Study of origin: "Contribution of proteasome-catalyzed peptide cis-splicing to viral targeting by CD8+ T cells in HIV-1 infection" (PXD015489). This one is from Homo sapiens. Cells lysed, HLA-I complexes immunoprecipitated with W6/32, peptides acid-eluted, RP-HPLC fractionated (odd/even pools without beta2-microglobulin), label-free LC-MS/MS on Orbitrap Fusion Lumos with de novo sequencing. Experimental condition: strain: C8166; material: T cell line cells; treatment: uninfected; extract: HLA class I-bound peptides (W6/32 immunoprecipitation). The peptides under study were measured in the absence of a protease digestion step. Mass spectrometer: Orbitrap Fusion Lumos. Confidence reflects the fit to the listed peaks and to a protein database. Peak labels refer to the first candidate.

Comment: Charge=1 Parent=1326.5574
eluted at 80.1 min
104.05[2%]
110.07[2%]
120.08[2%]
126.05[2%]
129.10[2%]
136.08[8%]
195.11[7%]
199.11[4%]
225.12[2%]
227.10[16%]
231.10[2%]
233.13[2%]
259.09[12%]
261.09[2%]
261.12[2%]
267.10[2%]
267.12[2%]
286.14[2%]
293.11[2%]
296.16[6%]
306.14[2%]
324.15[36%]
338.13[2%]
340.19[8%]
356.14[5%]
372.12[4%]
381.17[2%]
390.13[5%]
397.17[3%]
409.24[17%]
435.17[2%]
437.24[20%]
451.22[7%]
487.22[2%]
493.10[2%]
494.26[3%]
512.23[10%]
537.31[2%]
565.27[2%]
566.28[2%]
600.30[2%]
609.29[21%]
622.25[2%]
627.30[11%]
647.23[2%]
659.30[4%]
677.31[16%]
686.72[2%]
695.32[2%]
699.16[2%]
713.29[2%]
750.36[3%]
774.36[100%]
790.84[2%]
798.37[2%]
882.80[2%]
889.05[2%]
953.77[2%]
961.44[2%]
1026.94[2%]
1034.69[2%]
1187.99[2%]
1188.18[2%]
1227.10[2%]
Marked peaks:
  104.05 imm(M)
  120.08 imm(F)
  136.08 imm(Y)
  231.10 a(2)+
  259.09 b(2)+
  286.14 int(IGD)
  306.14 int(PPE-H2O)
  324.15 int(PPE)
  338.13 y(3)+
  340.19 int(PEI)
  390.13 b(3)+
  437.24 int(PPEI)
  451.22 y(4)+
  487.22 int(YPPE)
  494.26 int(PPEIG)
  512.23 int(PEIGD)
  609.29 int(PPEIGD)
  659.30 y(6)-H2O+
  677.31 y(6)+
  774.36 y(7)+
What it could be: {"EEMYPPEIGDF": 0.99}
Mods: none | Formula: C60H83N11O21S | Calculated monoisotopic mass: 1325.5486 Da | Matched intensity: 65% | Cleavages seen: 6 of 10 | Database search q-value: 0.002 | Species: Homo sapiens | Neutral mass: 1325.550 Da